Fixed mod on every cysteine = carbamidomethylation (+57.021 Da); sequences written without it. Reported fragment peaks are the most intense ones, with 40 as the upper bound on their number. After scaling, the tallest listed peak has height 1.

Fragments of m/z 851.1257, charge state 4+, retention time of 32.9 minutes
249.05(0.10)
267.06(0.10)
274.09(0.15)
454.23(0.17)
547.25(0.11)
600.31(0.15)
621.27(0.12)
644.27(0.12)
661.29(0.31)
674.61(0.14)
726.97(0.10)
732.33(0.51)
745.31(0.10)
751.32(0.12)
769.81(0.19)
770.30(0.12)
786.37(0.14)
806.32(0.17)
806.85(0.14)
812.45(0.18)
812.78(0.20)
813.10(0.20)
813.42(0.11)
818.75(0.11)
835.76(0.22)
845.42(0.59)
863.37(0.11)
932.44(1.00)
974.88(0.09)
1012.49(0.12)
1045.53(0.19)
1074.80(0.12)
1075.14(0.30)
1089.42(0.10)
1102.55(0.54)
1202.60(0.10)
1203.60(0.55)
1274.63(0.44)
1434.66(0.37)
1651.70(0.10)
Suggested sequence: (+42.01)-M(+15.99)VQEQCCHSQLEELHCATGISLANEQDR (very likely, 90%)
Mods: acetylation on the N-terminus and oxidation on M1
Molecular formula: C135H217N43O52S4
Calculated monoisotopic mass: 3400.4541 Da
Mass error: +5.8 ppm
Intensity explained: 47%
Backbone bonds with an ion: 10 of 27
From protein: Fibulin-1 (FBLN1, P23142)
Order taken from the database: M1-L14, S21-L22, E25-R28
Identified fragments:
y4: 547.25
y5: 661.29
y6: 732.33
y14^2: 786.37
y8: 932.44
y9: 1045.53
y10: 1102.55
y11: 1203.60
y12: 1274.63
y13: 1434.66

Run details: Species: Homo sapiens. Conditions of this sample: strain: primary adipose-derived stem cells; medium: StemPro E8 serum- and albumin-free medium; time: 24 h preconditioning; method: nanoUPLC C18 reversed phase, Q Exactive Plus, positive mode, label-free. The enzyme used for digestion was trypsin. Fragmentation = HCD.